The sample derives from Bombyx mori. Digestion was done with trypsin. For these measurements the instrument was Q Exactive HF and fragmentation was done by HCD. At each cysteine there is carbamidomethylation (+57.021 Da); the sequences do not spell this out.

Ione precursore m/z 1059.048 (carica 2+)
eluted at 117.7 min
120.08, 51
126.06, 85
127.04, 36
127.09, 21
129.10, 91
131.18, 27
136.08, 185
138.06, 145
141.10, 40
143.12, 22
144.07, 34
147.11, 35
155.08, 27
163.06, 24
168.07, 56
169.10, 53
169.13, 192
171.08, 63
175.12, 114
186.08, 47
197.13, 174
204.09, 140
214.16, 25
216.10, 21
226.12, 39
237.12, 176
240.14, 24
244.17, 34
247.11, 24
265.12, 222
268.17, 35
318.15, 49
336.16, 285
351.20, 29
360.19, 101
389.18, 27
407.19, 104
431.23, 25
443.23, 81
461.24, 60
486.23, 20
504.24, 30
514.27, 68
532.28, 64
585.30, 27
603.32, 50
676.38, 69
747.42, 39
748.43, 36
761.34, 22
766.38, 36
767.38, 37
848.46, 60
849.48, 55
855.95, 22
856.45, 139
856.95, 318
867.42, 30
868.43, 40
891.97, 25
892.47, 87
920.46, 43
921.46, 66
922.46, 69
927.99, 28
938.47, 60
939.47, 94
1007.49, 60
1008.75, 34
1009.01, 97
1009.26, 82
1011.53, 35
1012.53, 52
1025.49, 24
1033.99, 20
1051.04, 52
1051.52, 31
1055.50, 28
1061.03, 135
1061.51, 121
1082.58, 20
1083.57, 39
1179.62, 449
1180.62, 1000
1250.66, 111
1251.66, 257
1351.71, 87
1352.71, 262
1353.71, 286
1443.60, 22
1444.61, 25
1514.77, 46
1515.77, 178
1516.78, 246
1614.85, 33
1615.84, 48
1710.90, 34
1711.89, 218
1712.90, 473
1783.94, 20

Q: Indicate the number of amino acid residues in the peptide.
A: Length: 20 residues.

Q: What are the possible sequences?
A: TYAAPVYTAPAYTAPVYAAR (confidence 99%)

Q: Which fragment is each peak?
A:
1179.62	y11
336.16	b3
265.12	b2
136.08	immonium Y
237.12	a2
175.12	y1
1250.66	y12
407.19	b4
360.19	internal-PVY
1351.71	y13
676.38	y6
532.28	internal-PVYTA
938.47	b9
848.46	y8
461.24	internal-PVYT
603.32	b6
318.15	b3-H2O
1514.77	y14
920.46	b9-H2O
747.42	y7
766.38	b7
268.17	internal-APV
1011.53	y9
1710.90	y16
504.24	b5
389.18	b4-H2O
585.30	b6-H2O
431.23	internal-APVY
240.14	internal-AAP
247.11	b2-H2O
855.95	y16++
1082.58	y10
486.23	b5-H2O

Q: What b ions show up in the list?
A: b2, b3, b4, b5, b6, b7 and b9.

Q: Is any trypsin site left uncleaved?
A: Zero.

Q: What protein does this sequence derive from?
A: Putative cuticle protein (BmorCPH34, C0H6J1), residues 149 to 168.